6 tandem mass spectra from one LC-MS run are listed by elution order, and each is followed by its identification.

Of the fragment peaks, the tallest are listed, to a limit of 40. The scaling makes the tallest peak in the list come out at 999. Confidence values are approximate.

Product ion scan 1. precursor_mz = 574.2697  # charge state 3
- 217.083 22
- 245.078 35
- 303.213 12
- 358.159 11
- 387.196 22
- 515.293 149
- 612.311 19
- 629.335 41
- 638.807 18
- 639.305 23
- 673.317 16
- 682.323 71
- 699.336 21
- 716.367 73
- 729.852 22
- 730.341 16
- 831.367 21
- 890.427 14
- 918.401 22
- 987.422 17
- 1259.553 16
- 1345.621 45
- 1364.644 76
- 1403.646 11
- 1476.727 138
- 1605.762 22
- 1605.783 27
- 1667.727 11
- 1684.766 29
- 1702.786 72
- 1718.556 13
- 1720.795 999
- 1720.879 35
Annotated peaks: 303.213 -> y2; 515.293 -> y4; 629.335 -> y5; 716.367 -> y6; 890.427 -> y8; 638.807 -> y11^2+; 682.323 -> y12^2+; 1476.727 -> y13; 1605.762 -> y14; 245.078 -> b2; 358.159 -> b3; 831.367 -> b7; 918.401 -> b8; 612.311 -> y5-NH3; 699.336 -> y6-NH3; 1345.621 -> y12-H2O; 673.317 -> y12-H2O^2+; 729.852 -> y13-H2O^2+; 987.422 -> b9-H2O; 217.083 -> a2; 1720.795 -> parent; 639.305 -> y11^2+ isotope
Best hit: DELSKEESSSNPDRK (prob. 0.99)
Molecular formula: C68H113N21O31
Bonds covered: 10 of 14
Protein: Tetratricopeptide TPR_2 repeat protein (Amuc_0544, B2UP12)
Residues whose order the peaks leave open: K5-E7, P12-D13, R14-K15

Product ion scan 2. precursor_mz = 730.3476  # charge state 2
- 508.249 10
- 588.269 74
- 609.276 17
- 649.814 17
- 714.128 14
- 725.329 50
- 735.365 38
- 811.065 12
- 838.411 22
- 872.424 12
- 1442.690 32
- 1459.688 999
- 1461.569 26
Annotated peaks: 588.269 -> y5; 725.329 -> y6; 838.411 -> y7; 609.276 -> y10^2+; 735.365 -> b6; 872.424 -> b7; 1459.688 -> parent
Best hit: NKDTYIHPDNSR (prob. 0.90)
Molecular formula: C61H94N20O22
Bonds covered: 4 of 11
Protein: Sulfatase (Amuc_0451, B2UNH7)
Residues whose order the peaks leave open: N1-K2, D3-Y5, P8-R12

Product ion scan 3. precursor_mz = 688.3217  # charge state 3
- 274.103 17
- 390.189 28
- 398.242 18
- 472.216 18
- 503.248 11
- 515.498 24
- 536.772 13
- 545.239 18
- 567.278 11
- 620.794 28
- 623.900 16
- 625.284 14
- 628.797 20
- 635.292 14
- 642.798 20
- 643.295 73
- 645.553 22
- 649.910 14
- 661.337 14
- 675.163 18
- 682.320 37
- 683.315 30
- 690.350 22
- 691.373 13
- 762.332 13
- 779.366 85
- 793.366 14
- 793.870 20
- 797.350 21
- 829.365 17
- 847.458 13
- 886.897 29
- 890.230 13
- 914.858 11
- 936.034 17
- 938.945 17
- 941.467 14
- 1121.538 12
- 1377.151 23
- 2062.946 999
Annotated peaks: 567.278 -> y5; 682.320 -> y6; 779.366 -> y7; 390.189 -> y7^2+; 628.797 -> y11^2+; 793.366 -> y14^2+; 1121.538 -> b9; 642.798 -> b10^2+; 762.332 -> y7-NH3; 2062.946 -> parent; 793.870 -> y14^2+ isotope
Best hit: KYWEEAADKYPDTAYGR (prob. 0.90)
Molecular formula: C94H131N23O30
Bonds covered: 6 of 16
Protein: Tetratricopeptide repeat protein (Amuc_1744, B2UMK6)
Residues whose order the peaks leave open: K1-W3, E4-A6, A7-K9, T13-R17

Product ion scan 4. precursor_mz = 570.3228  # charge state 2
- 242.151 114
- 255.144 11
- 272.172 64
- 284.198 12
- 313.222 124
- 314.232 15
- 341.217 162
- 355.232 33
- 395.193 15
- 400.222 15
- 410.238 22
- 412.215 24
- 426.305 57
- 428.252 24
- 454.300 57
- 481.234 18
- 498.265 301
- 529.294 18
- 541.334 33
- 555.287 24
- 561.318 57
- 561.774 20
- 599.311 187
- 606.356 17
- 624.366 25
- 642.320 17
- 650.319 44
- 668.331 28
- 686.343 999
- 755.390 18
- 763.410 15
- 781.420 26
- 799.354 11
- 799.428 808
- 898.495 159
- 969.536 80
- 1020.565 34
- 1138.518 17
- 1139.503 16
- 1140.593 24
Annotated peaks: 272.172 -> y2; 498.265 -> y4; 599.311 -> y5; 686.343 -> y6; 799.428 -> y7; 400.222 -> y7^2+; 898.495 -> y8; 969.536 -> y9; 242.151 -> b3; 341.217 -> b4; 454.300 -> b5; 541.334 -> b6; 255.144 -> y2-NH3; 481.234 -> y4-NH3; 668.331 -> y6-H2O; 781.420 -> y7-H2O; 624.366 -> b7-H2O; 313.222 -> a4; 426.305 -> a5; 561.318 -> parent-H2O^2+; 284.198 -> LAV internal
Best hit: GLAVISTPEPR (prob. 0.99)
Molecular formula: C50H86N14O16
Bonds covered: 7 of 10
Protein: Ribosome-recycling factor (frr, B2UKL9)
Residues whose order the peaks leave open: G1-L2, P8-E9, P10-R11

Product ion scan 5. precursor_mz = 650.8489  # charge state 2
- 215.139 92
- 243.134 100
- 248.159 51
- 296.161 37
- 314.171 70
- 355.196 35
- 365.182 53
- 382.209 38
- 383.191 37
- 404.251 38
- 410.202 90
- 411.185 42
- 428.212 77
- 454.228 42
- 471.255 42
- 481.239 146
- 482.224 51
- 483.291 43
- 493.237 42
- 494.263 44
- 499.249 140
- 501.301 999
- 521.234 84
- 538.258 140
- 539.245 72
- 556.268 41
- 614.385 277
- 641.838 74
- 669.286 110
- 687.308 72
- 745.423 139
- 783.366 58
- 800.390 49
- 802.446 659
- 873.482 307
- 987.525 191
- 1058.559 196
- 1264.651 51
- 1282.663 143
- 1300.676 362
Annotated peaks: 248.159 -> y2; 404.251 -> y4; 501.301 -> y5; 614.385 -> y6; 745.423 -> y7; 802.446 -> y8; 873.482 -> y9; 987.525 -> y10; 494.263 -> y10^2+; 1058.559 -> y11; 243.134 -> b2; 314.171 -> b3; 428.212 -> b4; 499.249 -> b5; 556.268 -> b6; 687.308 -> b7; 800.390 -> b8; 483.291 -> y5-H2O; 296.161 -> b3-H2O; 410.202 -> b4-H2O; 411.185 -> b4-NH3; 481.239 -> b5-H2O; 482.224 -> b5-NH3; 538.258 -> b6-H2O; 539.245 -> b6-NH3; 783.366 -> b8-NH3; 215.139 -> a2; 471.255 -> a5; 641.838 -> parent-H2O^2+; 355.196 -> PGVT internal
Best hit: ELANAGMIPGVTK (prob. 0.99)
Molecular formula: C56H97N15O18S
Bonds covered: 9 of 12
Protein: Small ribosomal subunit protein uS14 (rpsN, B2UP25)
Residues whose order the peaks leave open: E1-L2, G10-V11, T12-K13

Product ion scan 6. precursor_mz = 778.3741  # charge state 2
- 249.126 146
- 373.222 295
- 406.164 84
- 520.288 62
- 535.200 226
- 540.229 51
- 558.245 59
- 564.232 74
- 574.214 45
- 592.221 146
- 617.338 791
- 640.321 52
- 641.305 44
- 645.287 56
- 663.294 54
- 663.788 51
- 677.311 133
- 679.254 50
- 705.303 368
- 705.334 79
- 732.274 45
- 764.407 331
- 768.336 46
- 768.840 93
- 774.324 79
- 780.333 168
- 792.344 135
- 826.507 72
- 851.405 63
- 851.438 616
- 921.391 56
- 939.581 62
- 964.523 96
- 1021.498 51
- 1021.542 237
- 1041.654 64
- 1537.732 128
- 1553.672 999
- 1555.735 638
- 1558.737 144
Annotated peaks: 373.222 -> y3; 520.288 -> y4; 617.338 -> y5; 764.407 -> y6; 851.438 -> y7; 964.523 -> y8; 1021.542 -> y9; 640.321 -> y11^2+; 406.164 -> b3; 535.200 -> b4; 592.221 -> b5; 705.303 -> b6; 792.344 -> b7; 574.214 -> b5-H2O; 774.324 -> b7-H2O; 921.391 -> b8-H2O; 249.126 -> a2; 564.232 -> a5; 677.311 -> a6; 1555.735 -> parent
Best hit: FEEEGISFPFPTR (prob. 0.99)
Molecular formula: C73H102N16O22
Bonds covered: 9 of 12
Protein: MscS Mechanosensitive ion channel (Amuc_1320, B2UKM1)
Residues whose order the peaks leave open: F1-E2, P11-R13

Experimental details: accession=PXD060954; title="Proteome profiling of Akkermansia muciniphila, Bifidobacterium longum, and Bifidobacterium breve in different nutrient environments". Source organism: Akkermansia muciniphila ATCC BAA-835. Sample details: strain: ATCC BAA-835; treatment: monoculture; medium: BHI base medium; material: cell pellet; time: 24 h. Proteolytic enzyme: trypsin. Mass spectrometer used: timsTOF Pro.